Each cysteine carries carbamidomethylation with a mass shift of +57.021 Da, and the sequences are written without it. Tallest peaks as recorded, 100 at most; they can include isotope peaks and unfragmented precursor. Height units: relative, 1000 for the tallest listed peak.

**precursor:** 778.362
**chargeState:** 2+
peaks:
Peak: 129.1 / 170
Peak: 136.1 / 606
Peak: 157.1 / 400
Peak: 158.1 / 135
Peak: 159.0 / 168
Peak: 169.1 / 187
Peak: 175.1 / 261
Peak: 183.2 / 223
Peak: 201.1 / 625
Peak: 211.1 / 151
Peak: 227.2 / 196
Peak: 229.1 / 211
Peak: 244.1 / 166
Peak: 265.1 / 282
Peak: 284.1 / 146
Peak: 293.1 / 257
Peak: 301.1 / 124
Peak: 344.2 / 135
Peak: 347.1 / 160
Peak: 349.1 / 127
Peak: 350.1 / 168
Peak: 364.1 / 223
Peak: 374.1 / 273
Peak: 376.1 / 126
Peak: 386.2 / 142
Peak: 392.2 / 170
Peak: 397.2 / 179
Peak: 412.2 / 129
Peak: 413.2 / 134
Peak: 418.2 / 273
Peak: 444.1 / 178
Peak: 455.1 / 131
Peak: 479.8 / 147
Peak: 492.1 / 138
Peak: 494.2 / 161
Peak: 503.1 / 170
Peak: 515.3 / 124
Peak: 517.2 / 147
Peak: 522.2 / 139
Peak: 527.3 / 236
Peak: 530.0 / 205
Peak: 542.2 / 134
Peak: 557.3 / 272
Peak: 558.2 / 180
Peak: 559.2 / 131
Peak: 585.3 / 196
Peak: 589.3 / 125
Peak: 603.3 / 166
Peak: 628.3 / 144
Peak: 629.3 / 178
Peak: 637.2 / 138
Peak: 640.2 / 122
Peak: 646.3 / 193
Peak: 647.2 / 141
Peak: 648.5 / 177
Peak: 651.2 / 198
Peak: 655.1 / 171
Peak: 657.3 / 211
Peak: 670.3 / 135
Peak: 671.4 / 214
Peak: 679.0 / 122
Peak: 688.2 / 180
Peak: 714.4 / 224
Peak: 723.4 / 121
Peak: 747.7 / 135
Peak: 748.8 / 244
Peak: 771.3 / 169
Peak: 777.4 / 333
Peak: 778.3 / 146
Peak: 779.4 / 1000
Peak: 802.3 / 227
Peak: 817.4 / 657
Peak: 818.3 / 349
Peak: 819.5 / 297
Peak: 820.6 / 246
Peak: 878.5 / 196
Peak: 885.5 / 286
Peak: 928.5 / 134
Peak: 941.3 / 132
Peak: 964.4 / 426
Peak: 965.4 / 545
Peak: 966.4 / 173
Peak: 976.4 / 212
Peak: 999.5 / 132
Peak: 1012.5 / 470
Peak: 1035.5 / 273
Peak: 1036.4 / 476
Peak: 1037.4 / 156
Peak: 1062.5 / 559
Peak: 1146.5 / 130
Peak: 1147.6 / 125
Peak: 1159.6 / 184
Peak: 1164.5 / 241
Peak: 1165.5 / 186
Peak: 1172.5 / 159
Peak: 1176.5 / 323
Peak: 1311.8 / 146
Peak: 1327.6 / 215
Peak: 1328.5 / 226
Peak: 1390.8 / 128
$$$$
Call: EVYEAFGNEVGWR
Estimated confidence: confident, 99%
Elemental formula: C71H98N18O22 | Intensity explained: 31% | Bonds covered: 9 of 12 | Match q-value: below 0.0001 | Order not fixed by the main ion series: E1-V2, G7-N8, G11-W12
Peak annotations: 175.1 [y1], 418.2 [y3], 517.2 [y4], 646.3 [y5], 817.4 [y7], 964.4 [y8], 1035.5 [y9], 1164.5 [y10], 1327.6 [y11], 229.1 [b2], 392.2 [b3], 157.1 [y1-H2O], 344.2 [y2-NH3], 628.3 [y5-H2O], 629.3 [y5-NH3], 1146.5 [y10-H2O], 211.1 [b2-H2O], 374.1 [b3-H2O], 503.1 [b4-H2O], 201.1 [a2], 364.1 [a3], 136.1 [Imm-Y], 159.0 [Imm-W], 818.3 [y7 isotope], 1165.5 [y10 isotope]

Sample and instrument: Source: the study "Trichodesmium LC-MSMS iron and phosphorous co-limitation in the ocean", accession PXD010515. Organism of origin: Trichodesmium erythraeum IMS101. Sample details: strain: IMS101. The proteins had been digested by trypsin. MS instrument: Orbitrap Fusion. Fragment masses are of low resolution, good to about 0.5 m/z.